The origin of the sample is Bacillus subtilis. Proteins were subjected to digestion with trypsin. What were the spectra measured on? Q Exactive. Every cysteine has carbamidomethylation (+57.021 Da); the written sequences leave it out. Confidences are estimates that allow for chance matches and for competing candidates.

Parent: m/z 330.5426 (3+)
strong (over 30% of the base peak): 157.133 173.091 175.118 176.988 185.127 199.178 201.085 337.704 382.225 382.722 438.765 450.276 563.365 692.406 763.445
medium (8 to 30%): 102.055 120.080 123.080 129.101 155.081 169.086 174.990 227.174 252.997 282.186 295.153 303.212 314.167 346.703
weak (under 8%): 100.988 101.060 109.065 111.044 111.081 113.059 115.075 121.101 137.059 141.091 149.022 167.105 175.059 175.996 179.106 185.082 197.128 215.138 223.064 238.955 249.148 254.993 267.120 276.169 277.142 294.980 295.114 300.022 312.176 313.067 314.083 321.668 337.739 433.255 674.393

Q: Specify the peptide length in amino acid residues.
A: It contains 8 residues.

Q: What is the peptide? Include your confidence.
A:
1. IIAEIFKR, very strong

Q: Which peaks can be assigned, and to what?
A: 102.055 = immonium E, 120.080 = immonium F, 157.133 = internal IA-CO, 173.091 = internal AE-CO, 175.118 = y1, 185.127 = internal IA, 199.178 = a2, 201.085 = internal AE, 227.174 = b2, 276.169 = internal FK, 282.186 = y4²⁺, 303.212 = y2, 314.167 = internal IAE, 337.704 = y5-H2O²⁺, 346.703 = y5²⁺, 382.225 = y6²⁺, 433.255 = y3-NH3, 438.765 = y7²⁺, 450.276 = y3, 563.365 = y4, 674.393 = y5-H2O, 692.406 = y5, 763.445 = y6

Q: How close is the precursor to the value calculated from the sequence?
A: The expected m/z is 330.5429, making the error -1.0 ppm.

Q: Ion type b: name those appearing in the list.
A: b2.